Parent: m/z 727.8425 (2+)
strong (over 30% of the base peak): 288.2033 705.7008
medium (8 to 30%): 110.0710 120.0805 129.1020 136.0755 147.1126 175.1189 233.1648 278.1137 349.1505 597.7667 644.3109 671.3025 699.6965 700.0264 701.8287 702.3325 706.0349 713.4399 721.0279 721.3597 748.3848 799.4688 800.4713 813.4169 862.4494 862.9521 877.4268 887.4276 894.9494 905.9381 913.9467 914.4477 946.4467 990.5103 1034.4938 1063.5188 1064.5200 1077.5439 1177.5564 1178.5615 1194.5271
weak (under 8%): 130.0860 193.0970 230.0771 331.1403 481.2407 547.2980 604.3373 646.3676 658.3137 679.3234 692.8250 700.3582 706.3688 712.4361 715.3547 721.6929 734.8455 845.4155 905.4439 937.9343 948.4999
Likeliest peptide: LFC[+57.0215]FDKYGNYK
Match confidence: confident
Alternatives: none
Formula: C69H95N15O18S | Theoretical neutral mass: 1453.6700 Da | Precursor mass error: +0.3 ppm | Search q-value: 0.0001
Identified fragments: 147.1126 (y1), 481.2407 (y4), 644.3109 (y5), 887.4276 (y7), 1034.4938 (y8), 1194.5271 (y9), 597.7667 (y9^2+), 671.3025 (y10^2+), 129.1020 (y1-18), 130.0860 (y1-17), 233.1648 (a2), 120.0805 (imm F), 136.0755 (imm Y)

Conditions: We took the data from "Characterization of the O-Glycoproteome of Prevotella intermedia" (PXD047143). This one is from Prevotella intermedia ATCC 25611 = DSM 20706. Sample conditions: strain: ATCC 25611. Protein cleavage by trypsin. What were the spectra measured on? Orbitrap Fusion Lumos.